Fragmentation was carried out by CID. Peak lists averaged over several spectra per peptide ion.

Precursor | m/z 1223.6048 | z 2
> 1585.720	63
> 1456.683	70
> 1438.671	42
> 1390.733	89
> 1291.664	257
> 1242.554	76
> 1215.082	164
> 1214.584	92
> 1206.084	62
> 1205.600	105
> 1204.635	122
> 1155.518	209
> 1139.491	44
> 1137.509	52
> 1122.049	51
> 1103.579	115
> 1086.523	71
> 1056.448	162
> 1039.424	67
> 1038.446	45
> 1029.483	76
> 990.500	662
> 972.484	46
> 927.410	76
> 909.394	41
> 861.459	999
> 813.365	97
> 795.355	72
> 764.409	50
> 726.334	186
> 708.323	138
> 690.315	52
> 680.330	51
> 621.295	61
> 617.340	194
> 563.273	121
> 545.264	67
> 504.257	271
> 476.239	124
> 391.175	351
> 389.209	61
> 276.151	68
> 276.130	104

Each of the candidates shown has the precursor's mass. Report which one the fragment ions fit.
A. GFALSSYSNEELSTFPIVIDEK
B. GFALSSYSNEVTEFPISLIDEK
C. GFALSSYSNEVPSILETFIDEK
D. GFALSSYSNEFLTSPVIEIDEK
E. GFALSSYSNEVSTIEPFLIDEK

GFALSSYSNEVSTIEPFLIDEK, choice E.

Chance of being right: 99%
Explained peaks: [(276.130, "b3"), (276.151, "y2"), (389.209, "b4"), (391.175, "y3"), (476.239, "b5"), (504.257, "y4"), (545.264, "b6-H2O"), (563.273, "b6"), (617.340, "y5"), (708.323, "b7-H2O"), (726.334, "b7"), (764.409, "y6"), (795.355, "b8-H2O"), (813.365, "b8"), (861.459, "y7"), (909.394, "b9-H2O"), (927.410, "b9"), (972.484, "y8-H2O"), (990.500, "y8"), (1029.483, "y18^2"), (1038.446, "b10-H2O"), (1039.424, "b10-NH3"), (1056.448, "b10"), (1103.579, "y9"), (1137.509, "b11-H2O"), (1155.518, "b11"), (1204.635, "y10"), (1214.584, "prec-H2O^2"), (1215.082, "prec-NH3^2"), (1242.554, "b12"), (1291.664, "y11"), (1390.733, "y12"), (1438.671, "b14-H2O"), (1456.683, "b14"), (1585.720, "b15")]